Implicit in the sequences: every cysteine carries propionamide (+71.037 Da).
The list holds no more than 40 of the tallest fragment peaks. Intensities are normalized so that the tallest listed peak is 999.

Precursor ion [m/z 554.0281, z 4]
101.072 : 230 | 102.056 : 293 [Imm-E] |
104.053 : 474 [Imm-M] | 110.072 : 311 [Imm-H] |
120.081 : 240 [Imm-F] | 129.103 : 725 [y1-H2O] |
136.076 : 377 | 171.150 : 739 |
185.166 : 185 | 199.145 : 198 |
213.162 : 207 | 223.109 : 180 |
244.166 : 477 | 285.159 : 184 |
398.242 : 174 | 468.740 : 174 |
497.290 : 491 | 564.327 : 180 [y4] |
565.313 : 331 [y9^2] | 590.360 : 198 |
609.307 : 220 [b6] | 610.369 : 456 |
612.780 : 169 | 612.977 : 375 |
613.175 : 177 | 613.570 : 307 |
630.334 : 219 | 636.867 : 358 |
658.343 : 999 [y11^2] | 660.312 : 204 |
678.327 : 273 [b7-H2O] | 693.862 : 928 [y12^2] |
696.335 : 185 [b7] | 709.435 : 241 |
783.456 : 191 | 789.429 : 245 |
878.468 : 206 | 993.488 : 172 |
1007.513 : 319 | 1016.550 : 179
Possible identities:
1) AAHELSSMAGELESHVNRFK (0.90)
PTMs: none
Calculated monoisotopic mass: 2212.0695 Da
Intensity explained: 40%
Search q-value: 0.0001
Precursor neutral mass: 2212.083 Da

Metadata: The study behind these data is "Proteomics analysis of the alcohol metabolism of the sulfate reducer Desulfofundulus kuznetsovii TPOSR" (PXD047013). The material is from Desulfofundulus sp. TPOSR. Conditions of this sample: strain: TPOSR (DSM 110707); genome: GCF_011393055.1; material: cells; treatment: lactate (20 mM) as electron donor; time: mid-exponential phase. Proteins were subjected to digestion with trypsin. Instrument: Orbitrap Exploris 480 (fragmentation by HCD).